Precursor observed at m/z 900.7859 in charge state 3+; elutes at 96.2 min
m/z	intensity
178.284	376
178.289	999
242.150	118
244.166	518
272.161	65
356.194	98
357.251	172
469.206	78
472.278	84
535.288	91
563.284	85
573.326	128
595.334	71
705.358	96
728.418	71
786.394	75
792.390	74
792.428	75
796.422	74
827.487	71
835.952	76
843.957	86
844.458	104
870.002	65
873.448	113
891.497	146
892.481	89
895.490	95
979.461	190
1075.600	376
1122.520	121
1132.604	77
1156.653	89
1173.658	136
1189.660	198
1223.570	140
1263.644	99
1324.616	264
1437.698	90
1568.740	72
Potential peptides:
1. SALQYAASVAGLMITTE[Methyl]C[Carbamidomethyl]M[Oxidation]VTDLPK [90%]
Molecular formula: C116H194N28O39S3; Monoisotopic mass: 2699.3220 Da; Mass error: +5.1 ppm; Matched intensity: 43%; Cleavages seen: 14 of 24; Protein match: Chaperonin GroEL (groEL, P0A6F7)
Peak assignments: AGL internal at 242.15 | y2 at 244.17 | b3 at 272.16 | y3 at 357.25 | y4 at 472.28 | a5 at 535.29 | b5 at 563.28 | y5 at 573.33 | b7 at 705.36 | b8 at 792.39 | b9-H2O at 873.45 | y8 at 979.46 | y9 at 1122.52 | b12 at 1132.60 | y10 at 1223.57 | b13 at 1263.64 | y11 at 1324.62 | y12 at 1437.70 | y13 at 1568.74

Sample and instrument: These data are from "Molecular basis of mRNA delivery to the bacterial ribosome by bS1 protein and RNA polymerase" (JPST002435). Organism(s): Escherichia coli. The sample: fraction: peptide SEC fraction 6. Protein digestion was performed with trypsin. Instrument and fragmentation method: Orbitrap Fusion Lumos, HCD.